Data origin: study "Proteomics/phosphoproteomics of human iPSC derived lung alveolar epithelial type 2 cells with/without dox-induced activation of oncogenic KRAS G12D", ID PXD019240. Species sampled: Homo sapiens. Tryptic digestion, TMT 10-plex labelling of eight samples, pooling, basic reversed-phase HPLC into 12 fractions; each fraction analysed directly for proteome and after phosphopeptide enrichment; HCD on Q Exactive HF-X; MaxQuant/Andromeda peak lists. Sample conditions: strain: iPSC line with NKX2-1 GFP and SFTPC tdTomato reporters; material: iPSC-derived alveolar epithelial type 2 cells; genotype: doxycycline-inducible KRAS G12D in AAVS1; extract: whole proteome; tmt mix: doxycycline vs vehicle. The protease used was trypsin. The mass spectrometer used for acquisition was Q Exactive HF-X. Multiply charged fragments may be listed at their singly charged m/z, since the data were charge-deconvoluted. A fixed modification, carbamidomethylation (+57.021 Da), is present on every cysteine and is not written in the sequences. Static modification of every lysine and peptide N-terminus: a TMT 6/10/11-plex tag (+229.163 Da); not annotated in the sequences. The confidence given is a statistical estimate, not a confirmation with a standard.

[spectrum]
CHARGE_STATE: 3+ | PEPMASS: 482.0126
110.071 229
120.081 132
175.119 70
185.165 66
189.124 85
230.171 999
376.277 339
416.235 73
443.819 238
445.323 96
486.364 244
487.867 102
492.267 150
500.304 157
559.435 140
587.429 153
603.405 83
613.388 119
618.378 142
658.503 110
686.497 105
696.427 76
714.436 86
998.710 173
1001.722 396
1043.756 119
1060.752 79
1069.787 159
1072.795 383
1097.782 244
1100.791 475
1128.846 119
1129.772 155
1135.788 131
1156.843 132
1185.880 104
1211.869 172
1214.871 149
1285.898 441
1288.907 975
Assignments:
y2 +LG 189.124
b1 +K 587.429
b2 +V 686.497
b3 +K 1043.756
b4 +L 1156.843
a1 559.435
a2 658.503
a4 1128.846
intact tag 230.171
Putative peptide: KVKLVLG (fairly high)
Elemental formula: C60[13C]12H129N12[15N]3O14; Matched intensity: 23%; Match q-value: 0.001; Protein: RNA-binding protein 12 (RBM12, Q9NTZ6); Precursor neutral mass: 1443.016 Da; Order not shown by the fragments: L6-G7